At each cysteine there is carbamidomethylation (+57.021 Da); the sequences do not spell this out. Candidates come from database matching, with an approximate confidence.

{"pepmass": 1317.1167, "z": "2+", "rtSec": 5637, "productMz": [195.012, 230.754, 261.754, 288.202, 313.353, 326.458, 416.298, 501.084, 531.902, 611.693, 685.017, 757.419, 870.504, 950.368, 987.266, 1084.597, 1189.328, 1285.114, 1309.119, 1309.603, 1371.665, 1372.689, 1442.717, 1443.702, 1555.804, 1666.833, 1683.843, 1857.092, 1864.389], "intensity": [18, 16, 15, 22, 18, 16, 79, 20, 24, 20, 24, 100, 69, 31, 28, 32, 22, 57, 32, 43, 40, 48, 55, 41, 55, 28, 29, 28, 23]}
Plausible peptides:
  SEM(+15.99)DETQIQLAGDDVDLPEDLRK, probability 0.90
PTMs: oxidation on M3 | Chemical formula: C108H177N29O45S | Monoisotopic mass: 2632.2174 Da | Backbone bonds with an ion: 8 of 22 | From protein: Complexin-4 (Cplx4, Q80WM3) | Organism: Mus musculus | Precursor neutral mass: 2632.219 Da
Peak assignments: {"416.30": "y3", "757.42": "y6", "870.50": "y7", "950.37": "b8", "1084.60": "y9", "1285.11": "prec-CH4SO^2", "1371.67": "y12", "1442.72": "y13", "1555.80": "y14", "1666.83": "y15-NH3", "1683.84": "y15"}

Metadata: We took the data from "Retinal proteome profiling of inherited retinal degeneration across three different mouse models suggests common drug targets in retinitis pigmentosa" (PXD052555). Organism of origin: Mus musculus. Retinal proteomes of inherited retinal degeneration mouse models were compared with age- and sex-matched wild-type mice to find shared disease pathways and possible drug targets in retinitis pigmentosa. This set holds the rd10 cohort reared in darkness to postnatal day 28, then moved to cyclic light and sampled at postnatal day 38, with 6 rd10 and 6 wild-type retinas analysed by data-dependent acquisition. Sample conditions: material: retina; genotype: wild type; health: healthy; time: postnatal day 38; setting: dark rearing to postnatal day 28, then cyclic light rearing for 9 days; sex: female. Protein digestion was performed with trypsin. Instrument and fragmentation method: Q Exactive, HCD.